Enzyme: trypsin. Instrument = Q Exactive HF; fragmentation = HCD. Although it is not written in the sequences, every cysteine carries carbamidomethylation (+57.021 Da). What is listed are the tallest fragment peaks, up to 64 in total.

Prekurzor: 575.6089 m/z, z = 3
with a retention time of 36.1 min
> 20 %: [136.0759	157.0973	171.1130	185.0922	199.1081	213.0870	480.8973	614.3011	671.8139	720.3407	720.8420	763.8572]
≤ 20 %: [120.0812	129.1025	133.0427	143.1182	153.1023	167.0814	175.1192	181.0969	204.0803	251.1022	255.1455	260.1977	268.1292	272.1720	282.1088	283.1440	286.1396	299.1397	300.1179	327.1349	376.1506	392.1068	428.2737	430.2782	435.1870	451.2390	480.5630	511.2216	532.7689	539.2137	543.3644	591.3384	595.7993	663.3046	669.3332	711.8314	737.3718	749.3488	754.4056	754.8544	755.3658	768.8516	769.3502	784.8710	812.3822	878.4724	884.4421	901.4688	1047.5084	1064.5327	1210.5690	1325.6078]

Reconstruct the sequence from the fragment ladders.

From precursor m/z 575.6089 and charge 3+, the neutral mass comes to 1723.805 Da.

The y ions, taken from the C-terminus, build up from water plus a proton (19.018):
y1 175.1192: +156.1014 = R
y2 272.1720: +97.0528 = P
y3 428.2737: +156.1017 = R
y4 591.3384: +163.0647 = Y
y5 754.4056: +163.0672 = Y
y6 901.4688: +147.0632 = F
y7 1064.5327: +163.0639 = Y
Remaining mass between the last y ion and MH+: 660.28 = an open gap

From a start of one proton (1.007), the b ions read from the N-terminal end:
b2 199.1081: +198.1008 = tentatively P + T, order unknown
b3 286.1396: +87.0315 = S

Across the two ladders, b 286.1396 to the complement of y 1064.5327: 375.15 = an open gap

Result: (198.1008 Da)S(375.15 Da)YFYYRPR, incomplete where a mass is shown.

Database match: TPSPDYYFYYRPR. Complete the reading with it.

Gap 198.1008 -> TP (198.100)
Gap 375.15 -> PDY (375.143)
The whole peptide comes to 1723.799 Da, against 1723.805 measured.

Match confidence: high, 99%
Peaks accounted for:
175.12: y1+
272.17: y2+
428.27: y3+
591.34: y4+
754.41: y5+
901.47: y6+
451.24: y6++
1064.53: y7+
532.77: y7++
614.30: y8++
671.81: y9++
720.34: y10++
480.56: y10+++
763.86: y11++
812.38: y12++
199.11: b2+
286.14: b3+
255.15: y2-NH3+
737.37: y5-NH3+
884.44: y6-NH3+
1047.51: y7-NH3+
1210.57: y8-NH3+
1325.61: y9-NH3+
663.30: y9-NH3++
711.83: y10-NH3++
754.85: y11-H2O++
181.10: b2-H2O+
268.13: b3-H2O+
171.11: a2+
157.10: PS-CO internal
167.08: PS-H2O internal
185.09: PS internal
213.09: PD internal
282.11: SPD-H2O internal
299.14: YY-CO internal
300.12: SPD internal
327.13: YY internal
376.15: PDY internal
539.21: PDYY internal
120.08: imm. F
136.08: imm. Y
480.90: y10+++ isotope
720.84: y10++ isotope